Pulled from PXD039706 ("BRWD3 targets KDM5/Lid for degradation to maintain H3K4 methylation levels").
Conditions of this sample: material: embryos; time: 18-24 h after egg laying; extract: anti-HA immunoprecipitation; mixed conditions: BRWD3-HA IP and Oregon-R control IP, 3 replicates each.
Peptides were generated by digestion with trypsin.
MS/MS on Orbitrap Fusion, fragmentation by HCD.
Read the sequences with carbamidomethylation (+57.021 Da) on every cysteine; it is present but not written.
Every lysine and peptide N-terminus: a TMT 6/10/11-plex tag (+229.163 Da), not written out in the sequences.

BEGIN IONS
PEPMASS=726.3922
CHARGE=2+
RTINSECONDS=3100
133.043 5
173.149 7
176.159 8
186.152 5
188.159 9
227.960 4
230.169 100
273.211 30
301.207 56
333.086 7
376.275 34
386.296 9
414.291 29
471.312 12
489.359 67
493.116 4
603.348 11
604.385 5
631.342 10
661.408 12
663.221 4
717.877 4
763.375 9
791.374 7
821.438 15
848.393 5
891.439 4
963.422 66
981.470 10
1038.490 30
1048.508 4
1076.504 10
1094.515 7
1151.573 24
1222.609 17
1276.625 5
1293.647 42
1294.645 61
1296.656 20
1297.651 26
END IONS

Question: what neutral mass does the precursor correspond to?
With 1.00728 as the proton mass, (m/z − 1.00728) × 2 = 1450.770 Da.

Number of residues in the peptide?
It contains 9 residues.

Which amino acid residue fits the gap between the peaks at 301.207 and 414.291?
gap=113.084; residue=leucine or isoleucine (L/I); residue mass=113.084

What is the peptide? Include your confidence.
ALGCCGDLK
Posterior probability: 99%
Could also be: none

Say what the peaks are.
133.043  imm. C(cam)
230.169  cleaved tag
273.211  a1+
301.207  b1+
333.086  internal CGD
376.275  y1+
386.296  a2+
414.291  b2+
471.312  b3+
489.359  y2+
493.116  internal CCGD
603.348  a4+
604.385  y3+
631.342  b4+
661.408  y4+
717.877  p-NH3++
763.375  a5+
791.374  b5+
821.438  y5+
848.393  b6+
963.422  b7+
981.470  y6+
1038.490  y7+
1048.508  a8+
1076.504  b8+
1151.573  y8+

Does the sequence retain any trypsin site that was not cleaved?
Zero.